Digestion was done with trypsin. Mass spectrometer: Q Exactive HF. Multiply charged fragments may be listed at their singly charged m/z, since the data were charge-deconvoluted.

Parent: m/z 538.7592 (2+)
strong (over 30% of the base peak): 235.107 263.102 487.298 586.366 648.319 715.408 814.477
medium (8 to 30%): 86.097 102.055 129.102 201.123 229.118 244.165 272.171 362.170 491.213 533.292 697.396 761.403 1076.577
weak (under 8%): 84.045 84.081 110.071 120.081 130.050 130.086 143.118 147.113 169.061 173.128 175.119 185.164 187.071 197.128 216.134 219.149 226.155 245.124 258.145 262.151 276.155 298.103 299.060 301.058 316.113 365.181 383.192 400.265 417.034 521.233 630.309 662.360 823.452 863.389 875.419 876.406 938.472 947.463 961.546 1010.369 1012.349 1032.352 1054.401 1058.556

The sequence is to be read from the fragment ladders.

The precursor is at m/z 538.7592, its charge is 2+, and its neutral mass is 1075.504 Da.

y series, read from the C-terminus, beginning at water plus a proton (19.018):
y1 147.113: +128.095 = K
y2 276.155: +129.042 = E
y? 533.292: +257.137 = a gap that may be E + K, or R + T (this step gives no order)
y? 648.319: +115.027 = D
y? 761.403: +113.084 = L/I
y? 947.463: +186.060 = a gap that may be W, or A + D, or E + G (this step gives no order)
Going from the last y ion to the whole peptide (MH+): 129.05 = E

Reading the b ions from the N-terminus, with a proton (1.007) as the start:
b? 187.071: +186.064 = a gap that may be W, or A + D, or E + G (this step gives no order)
b? 316.113: +129.042 = E

Between the cleavages of b 187.071 and y 947.463, by the precursor mass: 57.02 = G

From these steps alone: EGELD<gap 257.137>EK. I and L are not distinguished.

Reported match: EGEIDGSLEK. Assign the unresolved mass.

GSL accounts for the 257.137 gap (calc. 257.138).
Its calculated mass is 1075.503 Da, and the precursor gives 1075.504.

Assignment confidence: very high
Fragment assignments: y1 (147.113); y2 (276.155); y5 (533.292); y6 (648.319); y7 (761.403); y9 (947.463); b2 (187.071); b3 (316.113); y1-H2O (129.102); y1-NH3 (130.086); y2-H2O (258.145); y6-H2O (630.309); b2-H2O (169.061); b3-H2O (298.103); a1 (102.055); E-H2O immonium (84.045); K-NH3 immonium (84.081); L/I immonium (86.097)